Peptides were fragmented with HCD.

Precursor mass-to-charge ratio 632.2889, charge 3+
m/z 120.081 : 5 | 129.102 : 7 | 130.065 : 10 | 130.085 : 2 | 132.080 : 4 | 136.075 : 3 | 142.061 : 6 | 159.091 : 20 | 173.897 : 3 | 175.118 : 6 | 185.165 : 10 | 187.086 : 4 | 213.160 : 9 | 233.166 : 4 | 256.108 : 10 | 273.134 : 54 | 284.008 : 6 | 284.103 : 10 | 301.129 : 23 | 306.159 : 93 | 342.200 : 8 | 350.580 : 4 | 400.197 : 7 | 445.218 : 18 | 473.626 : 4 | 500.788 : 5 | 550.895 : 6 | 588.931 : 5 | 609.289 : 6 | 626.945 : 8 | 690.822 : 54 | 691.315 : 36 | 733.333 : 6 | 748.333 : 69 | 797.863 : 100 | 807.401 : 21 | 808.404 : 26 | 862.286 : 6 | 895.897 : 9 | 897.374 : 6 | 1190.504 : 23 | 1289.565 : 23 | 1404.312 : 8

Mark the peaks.
  797.863 y13²⁺
  306.159 y2
  748.333 y12²⁺
  273.134 a2
  690.822 y11²⁺
  301.129 b2
  159.091 imm. W
  445.218 y7²⁺
  284.103 b2-NH3
  400.197 b3
  733.333 y6
  175.118 y1
  609.289 y10²⁺
  136.075 imm. Y

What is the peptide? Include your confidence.
NWVDYVNDRPTNDMR 0.99

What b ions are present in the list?
b2 and b3.

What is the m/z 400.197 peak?
m/z: 400.197 | Ion: b3 | Description: the first 3 residues (NWV), charge 1+

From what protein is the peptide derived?
dTDP-D-glucose 4,6-dehydratase (TGDS, O95455), residues 287 to 301.